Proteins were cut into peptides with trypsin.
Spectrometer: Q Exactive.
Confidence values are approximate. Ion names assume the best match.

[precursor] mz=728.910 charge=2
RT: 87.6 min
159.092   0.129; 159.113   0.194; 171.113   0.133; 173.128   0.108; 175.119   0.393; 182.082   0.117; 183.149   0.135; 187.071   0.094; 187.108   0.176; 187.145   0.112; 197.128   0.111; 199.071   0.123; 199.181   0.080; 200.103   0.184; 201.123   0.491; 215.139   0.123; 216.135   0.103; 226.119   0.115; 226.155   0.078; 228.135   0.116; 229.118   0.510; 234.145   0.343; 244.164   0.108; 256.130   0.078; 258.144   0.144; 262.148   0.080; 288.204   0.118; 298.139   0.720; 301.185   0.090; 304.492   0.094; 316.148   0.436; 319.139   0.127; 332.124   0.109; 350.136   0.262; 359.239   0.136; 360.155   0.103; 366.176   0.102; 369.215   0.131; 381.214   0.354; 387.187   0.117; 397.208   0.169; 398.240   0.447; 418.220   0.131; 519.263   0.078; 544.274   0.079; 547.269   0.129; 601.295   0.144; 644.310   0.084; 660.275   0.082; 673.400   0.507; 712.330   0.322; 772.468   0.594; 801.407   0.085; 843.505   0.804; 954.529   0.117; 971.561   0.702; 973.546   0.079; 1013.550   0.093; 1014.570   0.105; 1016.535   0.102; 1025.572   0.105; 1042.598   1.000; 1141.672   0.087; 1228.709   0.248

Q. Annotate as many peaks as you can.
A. 175.119 is y_1, 288.204 is y_2, 359.239 is y_3, 673.400 is y_6, 772.468 is y_7, 843.505 is y_8, 971.561 is y_9, 1042.598 is y_10, 1141.672 is y_11, 1228.709 is y_12, 229.118 is b_2, 316.148 is b_3, 954.529 is y_9-NH3, 1025.572 is y_10-NH3, 298.139 is b_3-H2O, 397.208 is b_4-H2O, 201.123 is a_2, 159.113 is internal SV-CO, 171.113 is internal VA, 187.108 is internal SV, 200.103 is internal AQ, 228.135 is internal NL, 258.144 is internal SVA, 387.187 is internal ESVA

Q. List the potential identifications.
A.
* VESVAQAVSNLAIR (99%)

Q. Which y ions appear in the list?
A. y1, y2, y3, y6, y7, y8, y9, y10, y11 and y12.

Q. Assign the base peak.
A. The peak at m/z 1042.598 is the ion y_10, which here means the last 10 residues (AQAVSNLAIR), charge 1+.

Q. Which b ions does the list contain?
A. b2 and b3.